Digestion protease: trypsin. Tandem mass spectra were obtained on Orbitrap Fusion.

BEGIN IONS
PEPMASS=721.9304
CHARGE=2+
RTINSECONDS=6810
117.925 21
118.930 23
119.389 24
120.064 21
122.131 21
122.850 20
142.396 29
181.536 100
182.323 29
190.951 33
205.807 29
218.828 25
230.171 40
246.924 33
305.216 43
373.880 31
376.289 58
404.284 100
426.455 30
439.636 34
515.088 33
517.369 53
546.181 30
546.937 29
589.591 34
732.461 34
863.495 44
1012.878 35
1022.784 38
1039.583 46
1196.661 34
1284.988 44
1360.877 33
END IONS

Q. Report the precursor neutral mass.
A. 1441.846 Da, where the mass equals 2 times (m/z − 1.00728).

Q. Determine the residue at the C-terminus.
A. Lysine (K).

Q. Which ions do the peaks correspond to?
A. 305.216 [tag ion] | 376.289 [a(1)] | 404.284 [b(1)] | 517.369 [b(2)] | 732.461 [b(4)] | 863.495 [b(5)] | 1039.583 [y(6)]

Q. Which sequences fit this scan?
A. (tmtpro)-VLSQMEK(tmtpro) - probable

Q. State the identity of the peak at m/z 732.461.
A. Identity of m/z 732.461: b(4) - the first 4 residues (VLSQ), charge 1+.

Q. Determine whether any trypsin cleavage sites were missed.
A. No site was missed.

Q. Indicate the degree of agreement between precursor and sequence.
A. Since the calculated m/z is 721.9303, the error works out to +0.2 ppm.

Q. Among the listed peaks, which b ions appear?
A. b1, b2, b4 and b5.